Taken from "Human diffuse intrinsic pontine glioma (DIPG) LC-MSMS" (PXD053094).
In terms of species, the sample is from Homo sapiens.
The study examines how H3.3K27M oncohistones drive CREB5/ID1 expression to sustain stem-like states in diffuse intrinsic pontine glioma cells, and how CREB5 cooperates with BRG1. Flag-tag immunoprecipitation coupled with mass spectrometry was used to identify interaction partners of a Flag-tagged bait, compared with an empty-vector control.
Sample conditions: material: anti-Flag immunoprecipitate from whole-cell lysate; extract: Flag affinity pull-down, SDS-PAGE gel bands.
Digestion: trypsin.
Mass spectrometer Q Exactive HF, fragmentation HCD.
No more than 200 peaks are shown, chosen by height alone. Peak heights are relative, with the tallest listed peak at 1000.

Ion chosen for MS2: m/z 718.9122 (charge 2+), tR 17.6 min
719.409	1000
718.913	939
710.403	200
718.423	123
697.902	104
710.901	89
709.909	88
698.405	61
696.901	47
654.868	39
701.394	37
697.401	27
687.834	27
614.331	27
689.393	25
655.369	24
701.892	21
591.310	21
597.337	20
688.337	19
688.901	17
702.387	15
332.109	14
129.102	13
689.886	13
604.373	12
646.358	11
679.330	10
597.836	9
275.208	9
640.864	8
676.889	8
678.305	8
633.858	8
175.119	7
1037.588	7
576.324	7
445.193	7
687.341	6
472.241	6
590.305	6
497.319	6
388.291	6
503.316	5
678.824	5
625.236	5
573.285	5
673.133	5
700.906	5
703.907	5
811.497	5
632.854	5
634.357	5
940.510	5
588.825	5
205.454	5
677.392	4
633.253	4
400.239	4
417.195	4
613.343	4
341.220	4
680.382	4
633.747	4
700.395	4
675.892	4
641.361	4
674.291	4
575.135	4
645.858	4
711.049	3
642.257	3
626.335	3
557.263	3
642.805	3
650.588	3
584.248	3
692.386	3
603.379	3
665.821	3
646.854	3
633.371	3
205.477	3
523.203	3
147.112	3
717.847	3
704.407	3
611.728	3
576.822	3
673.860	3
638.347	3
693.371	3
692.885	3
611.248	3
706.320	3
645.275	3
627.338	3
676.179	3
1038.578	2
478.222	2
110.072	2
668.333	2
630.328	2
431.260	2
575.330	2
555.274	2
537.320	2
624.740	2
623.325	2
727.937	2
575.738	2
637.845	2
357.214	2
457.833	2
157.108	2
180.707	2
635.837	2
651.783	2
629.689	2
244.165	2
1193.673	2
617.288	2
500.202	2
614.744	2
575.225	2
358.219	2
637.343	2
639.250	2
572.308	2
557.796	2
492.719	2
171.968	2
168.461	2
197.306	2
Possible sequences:
1) RSRPETGRPRPK (very high)
PTMs: none; Molecular formula: C59H105N25O17; Theoretical neutral mass: 1435.8120 Da; Error: -1.5 ppm; Matched intensity: 71%; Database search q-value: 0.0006; Observed mass: 1435.810 Da; Order not shown by the fragments: S2-R3, P4-E5, T6-R8, P9-R10
Interpreted peaks: 719.409: precursor++ isotope | 718.913: precursor++ | 710.403: precursor-NH3++ | 710.901: precursor-NH3++ isotope | 709.909: precursor-H2O++ | 597.337: b10++ | 129.102: y1-H2O | 597.836: b10++ isotope | 640.864: y11++ | 1037.588: y9 | 497.319: y4 | 811.497: y7 | 940.510: b8 | 588.825: b10-NH3++ | 400.239: b3 | 641.361: y11++ isotope | 645.858: b11++ | 626.335: b5 | 147.112: y1 | 638.347: b11-NH3++ 2nd isotope | 627.338: b5 isotope | 637.845: b11-NH3++ isotope | 244.165: y2 | 1193.673: b10 | 637.343: b11-NH3++